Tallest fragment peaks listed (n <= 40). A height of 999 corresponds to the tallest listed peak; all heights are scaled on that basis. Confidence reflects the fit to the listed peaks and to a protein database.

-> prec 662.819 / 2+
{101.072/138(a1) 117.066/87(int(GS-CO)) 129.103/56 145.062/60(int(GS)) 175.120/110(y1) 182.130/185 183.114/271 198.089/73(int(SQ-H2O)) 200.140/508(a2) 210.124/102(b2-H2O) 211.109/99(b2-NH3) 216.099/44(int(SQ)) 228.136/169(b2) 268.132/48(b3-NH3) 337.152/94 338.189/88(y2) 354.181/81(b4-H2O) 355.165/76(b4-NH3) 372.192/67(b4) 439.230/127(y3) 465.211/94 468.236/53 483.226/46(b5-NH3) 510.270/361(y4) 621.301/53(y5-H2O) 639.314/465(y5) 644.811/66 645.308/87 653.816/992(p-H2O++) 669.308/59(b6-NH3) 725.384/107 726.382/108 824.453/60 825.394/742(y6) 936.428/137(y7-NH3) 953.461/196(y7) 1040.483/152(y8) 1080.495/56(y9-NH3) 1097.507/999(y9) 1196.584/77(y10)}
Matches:
* QVGSQWEATYR	high
Modified residues: none | Molecular formula: C58H85N17O19 | Matched intensity: 84% | Cleavages seen: 10 of 10 | Source protein: Peptidoglycan-binding protein (C3Y92_01595, A0A4P6HG23) | Position in protein: 228-238 | Measured neutral mass: 1323.623 Da

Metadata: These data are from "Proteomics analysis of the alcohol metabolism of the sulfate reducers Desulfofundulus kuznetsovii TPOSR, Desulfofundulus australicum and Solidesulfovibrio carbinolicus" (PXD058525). Recorded for this sample: material: cells; genotype: wild type; treatment: electron donor: methanol; dose: 20 mM; medium: sulfate basal medium with cobalt and vitamin B12; time: mid-exponential phase. The sample was digested using trypsin. The mass spectrometer used was Orbitrap Exploris 480, with HCD as the fragmentation method.